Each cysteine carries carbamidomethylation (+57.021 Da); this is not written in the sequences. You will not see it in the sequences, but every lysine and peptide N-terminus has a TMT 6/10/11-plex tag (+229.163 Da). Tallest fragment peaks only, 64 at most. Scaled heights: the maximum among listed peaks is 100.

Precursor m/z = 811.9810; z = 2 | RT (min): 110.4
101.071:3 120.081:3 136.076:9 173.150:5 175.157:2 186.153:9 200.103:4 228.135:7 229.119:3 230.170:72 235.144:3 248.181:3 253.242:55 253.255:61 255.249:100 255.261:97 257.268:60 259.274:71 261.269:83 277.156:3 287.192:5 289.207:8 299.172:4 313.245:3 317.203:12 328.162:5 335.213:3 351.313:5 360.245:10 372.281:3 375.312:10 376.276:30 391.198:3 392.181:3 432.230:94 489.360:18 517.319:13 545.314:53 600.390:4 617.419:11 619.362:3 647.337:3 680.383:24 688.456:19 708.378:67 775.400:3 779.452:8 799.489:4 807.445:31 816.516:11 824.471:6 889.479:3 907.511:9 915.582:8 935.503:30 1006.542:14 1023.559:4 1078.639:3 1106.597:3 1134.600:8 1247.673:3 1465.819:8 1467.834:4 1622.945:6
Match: SDLYVQAQIK
Confidence in the match: 99%
Also possible: none
Formula: C68[13C]8H125N15[15N]2O21; Calculated mass: 1621.9445 Da; Precursor error: +1.8 ppm; Explained intensity: 48%; Bonds covered: 9 of 9; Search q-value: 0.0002; Observed mass: 1621.947 Da; Residues the ladder does not order: none
Fragment assignments: 101.071: immonium Q, 136.076: immonium Y, 230.170: intact tag, 289.207: a1+, 299.172: internal-VQA, 317.203: b1+, 328.162: internal-QAQ, 376.276: y1+, 391.198: internal-YVQ, 392.181: internal-DLY, 432.230: b2+, 489.360: y2+, 517.319: a3+, 545.314: b3+, 600.390: y3-NH3+, 617.419: y3+, 680.383: a4+, 688.456: y4+, 708.378: b4+, 779.452: a5+, 799.489: y5-NH3+, 807.445: b5+, 816.516: y5+, 907.511: a6+, 915.582: y6+, 935.503: b6+, 1006.542: b7+, 1078.639: y7+, 1134.600: b8+, 1247.673: b9+, 1622.945: parent+

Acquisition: Species of origin: Mytilus galloprovincialis. Sample conditions: material: oocytes; multiplexed conditions: seawater control, DMSO 1.5 M, ethylene glycol 1.5 M, each cryoprotectant with flash freezing or monitored slow freezing; fraction: 6. Proteolysis: trypsin. These spectra were measured on LTQ Orbitrap Elite.